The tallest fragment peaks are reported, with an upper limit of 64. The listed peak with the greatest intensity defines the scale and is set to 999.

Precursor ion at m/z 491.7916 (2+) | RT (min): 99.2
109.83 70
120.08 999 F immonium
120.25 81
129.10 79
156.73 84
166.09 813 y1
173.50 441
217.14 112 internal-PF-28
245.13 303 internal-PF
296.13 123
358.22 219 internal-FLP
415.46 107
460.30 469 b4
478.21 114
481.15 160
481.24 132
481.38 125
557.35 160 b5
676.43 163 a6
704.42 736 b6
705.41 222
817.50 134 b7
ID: KAFLPFLF - 99%
Modified residues: none
Monoisotopic mass: 981.5688 Da
Precursor error: -0.1 ppm
Matched intensity: 70%
Bond coverage: 4 of 7
Protein match: Polyprenal reductase (Srd5a3, Q9WUP4)
Stretches of unproven order: K1-L4

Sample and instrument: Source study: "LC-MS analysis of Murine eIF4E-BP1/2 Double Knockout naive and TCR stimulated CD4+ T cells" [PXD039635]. Sample origin: Mus musculus. Experimental condition: material: CD4+ T cells. The protein sample was treated with trypsin for digestion. Acquired on Orbitrap Fusion.